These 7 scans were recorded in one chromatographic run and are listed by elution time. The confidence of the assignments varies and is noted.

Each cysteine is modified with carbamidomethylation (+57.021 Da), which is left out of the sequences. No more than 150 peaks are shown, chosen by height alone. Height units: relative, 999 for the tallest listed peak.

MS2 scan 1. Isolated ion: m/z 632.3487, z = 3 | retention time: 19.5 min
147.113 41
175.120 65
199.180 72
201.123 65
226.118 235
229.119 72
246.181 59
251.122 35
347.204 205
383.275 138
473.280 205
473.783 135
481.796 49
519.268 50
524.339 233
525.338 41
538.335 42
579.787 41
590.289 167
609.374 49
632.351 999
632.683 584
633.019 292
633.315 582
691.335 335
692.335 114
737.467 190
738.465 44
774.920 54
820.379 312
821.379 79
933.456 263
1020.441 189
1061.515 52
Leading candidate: LIRPEKPQIETGADATR
Reliability: 0.99
Annotation: y1 (175.120), y3 (347.204), y6 (590.289), y7 (691.335), y8 (820.379), y9 (933.456), y10 (1061.515), y11(2+) (579.787), b3 (383.275), b5 (609.374), b6 (737.467), b8(2+) (481.796), b9(2+) (538.335), b14(2+) (774.920), b8-17(2+) (473.280), a2 (199.180), p(3+) (632.351), int. PQ (226.118), b8-17(2+)+i (473.783), p(3+)+i (632.683), p(3+)+2i (633.019), y7+i (692.335), b6+i (738.465), y8+i (821.379)

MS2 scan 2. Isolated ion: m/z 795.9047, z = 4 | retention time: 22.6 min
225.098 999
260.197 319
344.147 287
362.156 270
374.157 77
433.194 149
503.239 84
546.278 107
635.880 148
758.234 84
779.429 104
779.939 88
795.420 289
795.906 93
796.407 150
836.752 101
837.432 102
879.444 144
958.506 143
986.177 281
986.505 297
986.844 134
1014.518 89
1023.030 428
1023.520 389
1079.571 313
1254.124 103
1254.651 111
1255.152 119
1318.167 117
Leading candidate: SHHALGAN(+0.98)SFIEDKDTGELRRPHHVDLK
Reliability: 0.75
Other contenders: SHHALGANSFIEDKDTGELRRPHHVDLK with an M+1 precursor, probability 0.05
Annotation (best match): y2 (260.197), y10(2+) (635.880), y13(2+) (779.429), y16(2+) (958.506), y17(2+) (1023.030), y18(2+) (1079.571), y21(2+) (1254.124), y23(2+) (1318.167), y26(3+) (986.177), b2 (225.098), b3 (362.156), b4 (433.194), b5 (546.278), y17-17(2+) (1014.518), b3-18 (344.147), b10-18(2+) (503.239), p(4+) (795.906), y26(3+)+i (986.505), y26(3+)+2i (986.844)

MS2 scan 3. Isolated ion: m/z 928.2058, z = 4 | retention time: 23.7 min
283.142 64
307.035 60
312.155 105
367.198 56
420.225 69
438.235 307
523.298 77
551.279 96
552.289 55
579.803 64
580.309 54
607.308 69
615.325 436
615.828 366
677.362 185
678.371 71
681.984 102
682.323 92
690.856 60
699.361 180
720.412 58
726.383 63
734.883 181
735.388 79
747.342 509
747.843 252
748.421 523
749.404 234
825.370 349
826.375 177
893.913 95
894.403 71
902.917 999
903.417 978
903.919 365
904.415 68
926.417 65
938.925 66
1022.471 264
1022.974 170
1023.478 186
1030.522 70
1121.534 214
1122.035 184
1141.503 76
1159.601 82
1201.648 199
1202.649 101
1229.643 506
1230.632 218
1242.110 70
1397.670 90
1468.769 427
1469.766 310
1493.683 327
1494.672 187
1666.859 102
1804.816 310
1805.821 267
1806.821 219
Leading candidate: RPAPTPQPGQQAPAAPTPAAP(+15.99)PTPPSASQTPYNHSAH
Reliability: 0.20
Other contenders: RPAPTPQPGQQAPAAPTPAAPP(+15.99)TPPSASQTPYNHSAH, probability 0.20
Annotation (best match): y7 (825.370), y8 (926.417), y10 (1141.503), y14 (1493.683), y14(2+) (747.342), y17 (1804.816), y17(2+) (902.917), y20(2+) (1022.471), y20(3+) (681.984), y22(2+) (1121.534), b5 (523.298), b7 (748.421), b10 (1030.522), b11(2+) (579.803), b12 (1229.643), b12(2+) (615.325), b14(2+) (699.361), b15 (1468.769), b15(2+) (734.883), b17 (1666.859), y17-18(2+) (893.913), y17-17(2+) (894.403), b14-17(2+) (690.856), b15-17(2+) (726.383), a7 (720.412), a12 (1201.648), int. QPG (283.142), int. P(+15.99)PT (312.155), int. PAPT (367.198), int. PAAPT (438.235), int. PTPAAP(+15.99) (551.279), b11(2+)+i (580.309), b12(2+)+i (615.828), y20(3+)+i (682.323), b15(2+)+i (735.388), y14(2+)+i (747.843), y7+i (826.375), y17(2+)+i (903.417), y17(2+)+2i (903.919), y17(2+)+3i (904.415), y20(2+)+i (1022.974), y20(2+)+2i (1023.478), y22(2+)+i (1122.035), a12+i (1202.649), b15+i (1469.766), y17+i (1805.821), y17+2i (1806.821)

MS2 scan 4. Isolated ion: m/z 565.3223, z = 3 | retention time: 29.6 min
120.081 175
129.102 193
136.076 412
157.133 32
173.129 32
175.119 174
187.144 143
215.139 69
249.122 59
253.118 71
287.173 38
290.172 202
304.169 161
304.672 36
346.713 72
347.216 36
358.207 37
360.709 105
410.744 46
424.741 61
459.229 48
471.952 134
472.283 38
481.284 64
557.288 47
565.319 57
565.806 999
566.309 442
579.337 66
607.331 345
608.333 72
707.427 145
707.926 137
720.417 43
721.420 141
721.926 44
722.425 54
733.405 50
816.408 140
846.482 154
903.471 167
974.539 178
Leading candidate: AIREHLQLNRPIYA
Reliability: 0.90
Annotation: y2 (253.118), y6 (733.405), y7 (846.482), y8 (974.539), b5 (607.331), b5(2+) (304.169), b6 (720.417), b6(2+) (360.709), b7(2+) (424.741), b8(2+) (481.284), b12(2+) (721.420), a2 (157.133), a5 (579.337), p(3+) (565.319), imm(Y) (136.076), b5(2+)+i (304.672), b5+i (608.333), b12(2+)+i (721.926), b12(2+)+2i (722.425)

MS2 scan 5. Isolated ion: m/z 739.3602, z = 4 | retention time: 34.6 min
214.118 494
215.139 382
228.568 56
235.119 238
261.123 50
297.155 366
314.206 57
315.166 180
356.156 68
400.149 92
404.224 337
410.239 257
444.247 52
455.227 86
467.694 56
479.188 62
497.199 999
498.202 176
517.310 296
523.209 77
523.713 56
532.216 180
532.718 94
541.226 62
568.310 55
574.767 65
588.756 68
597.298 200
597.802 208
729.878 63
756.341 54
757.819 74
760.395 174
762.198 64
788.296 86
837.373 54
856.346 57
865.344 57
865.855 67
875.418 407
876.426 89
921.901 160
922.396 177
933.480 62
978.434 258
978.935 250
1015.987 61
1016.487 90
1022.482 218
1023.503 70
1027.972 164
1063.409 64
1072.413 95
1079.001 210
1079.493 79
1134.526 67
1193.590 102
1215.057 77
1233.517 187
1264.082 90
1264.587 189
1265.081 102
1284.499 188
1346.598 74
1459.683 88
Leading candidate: NVTIVGSQTVLLTDTKPDHGEHDPHDE
Reliability: 0.90
Annotation: y3 (400.149), y4 (497.199), y9 (1072.413), y11 (1284.499), y15(2+) (865.344), y16(2+) (921.901), y17(2+) (978.434), y18(2+) (1027.972), y23(2+) (1264.082), b2 (214.118), b3 (315.166), y4-18 (479.188), y15-18(2+) (856.346), b3-18 (297.155), b4-18 (410.239), b18-17(2+) (933.480), int. TI (215.139), int. PH (235.119), int. VTI (314.206), y4+i (498.202), y16(2+)+i (922.396), y17(2+)+i (978.935), y23(2+)+i (1264.587), y23(2+)+2i (1265.081)

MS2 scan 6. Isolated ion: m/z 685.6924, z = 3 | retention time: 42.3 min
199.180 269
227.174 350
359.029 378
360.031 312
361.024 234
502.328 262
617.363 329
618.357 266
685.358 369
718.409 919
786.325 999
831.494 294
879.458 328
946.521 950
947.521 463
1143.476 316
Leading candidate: APETTGGDGPLLDLTDAGVKK
Reliability: 0.90
Annotation: y5 (502.328), y6 (617.363), y7 (718.409), y8 (831.494), y9 (946.521), y18(2+) (879.458), b9 (786.325), int. LL-28 (199.180), int. LL (227.174), y9+i (947.521)

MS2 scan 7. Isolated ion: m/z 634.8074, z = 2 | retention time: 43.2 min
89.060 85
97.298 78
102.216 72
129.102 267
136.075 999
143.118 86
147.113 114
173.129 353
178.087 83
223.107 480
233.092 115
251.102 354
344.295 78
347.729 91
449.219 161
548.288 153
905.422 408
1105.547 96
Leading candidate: YSLGNWVCAAK
Reliability: 0.99
Annotation: y1 (147.113), y4 (449.219), y5 (548.288), y8 (905.422), y10 (1105.547), b2 (251.102), y1-18 (129.102), b2-18 (233.092), a2 (223.107), imm(Y) (136.075)

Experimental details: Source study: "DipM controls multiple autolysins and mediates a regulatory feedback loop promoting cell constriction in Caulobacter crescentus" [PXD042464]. Derived from Caulobacter vibrioides. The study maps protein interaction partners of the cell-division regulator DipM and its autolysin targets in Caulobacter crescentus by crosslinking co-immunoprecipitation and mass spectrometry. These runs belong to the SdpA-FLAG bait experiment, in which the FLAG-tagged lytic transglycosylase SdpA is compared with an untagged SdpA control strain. Experimental condition: strain: NA1000 derivative; material: cells; extract: anti-FLAG co-immunoprecipitation after formaldehyde crosslinking. Digestion was done with trypsin. The instrument in this experiment was Q Exactive Plus; ions were fragmented by HCD.